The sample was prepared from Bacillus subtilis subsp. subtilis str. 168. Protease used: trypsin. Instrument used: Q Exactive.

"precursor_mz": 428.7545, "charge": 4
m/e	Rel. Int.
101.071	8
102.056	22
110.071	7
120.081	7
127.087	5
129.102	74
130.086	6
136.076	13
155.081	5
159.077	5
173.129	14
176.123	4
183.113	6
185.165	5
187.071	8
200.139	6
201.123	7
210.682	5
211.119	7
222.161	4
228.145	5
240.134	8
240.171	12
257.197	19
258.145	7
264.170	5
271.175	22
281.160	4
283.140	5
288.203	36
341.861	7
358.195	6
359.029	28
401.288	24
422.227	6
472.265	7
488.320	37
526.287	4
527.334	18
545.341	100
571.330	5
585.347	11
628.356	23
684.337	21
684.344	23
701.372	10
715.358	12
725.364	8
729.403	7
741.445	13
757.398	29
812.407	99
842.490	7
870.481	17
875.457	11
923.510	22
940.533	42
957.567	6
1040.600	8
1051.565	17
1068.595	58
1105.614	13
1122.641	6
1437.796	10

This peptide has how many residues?
15 amino acid residues.

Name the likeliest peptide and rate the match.
KKPPFRADQVGSLLR, 0.99

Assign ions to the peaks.
y2 = 288.203, y3 = 401.288, y4 = 488.320, y5 = 545.341, b2 = 257.197, b2(2+) = 129.102, b8 = 940.533, b9 = 1068.595, y2-17 = 271.175, y5-18 = 527.334, y5-18(2+) = 264.170, y13-18 = 1437.796, b2-17 = 240.171, b8-17 = 923.510, b9-17 = 1051.565, b9-17(2+) = 526.287, a9 = 1040.600, AD-28 internal = 159.077, SL-28 internal = 173.129, SL-18 internal = 183.113, AD internal = 187.071, SL internal = 201.123, RA internal = 228.145, GSL-18 internal = 240.134, GSL internal = 258.145, PFRA internal = 472.265, PPFRAD internal = 684.344, Q immonium = 101.071, F immonium = 120.081

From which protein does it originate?
Uncharacterized protein YxjG (yxjG, P42318), residues 16 to 30.

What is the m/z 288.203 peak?
m/z 288.203 is labelled y2, which refers to the last 2 residues (LR), charge 1+.

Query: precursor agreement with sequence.
The expected m/z is 428.7546, making the error -0.2 ppm.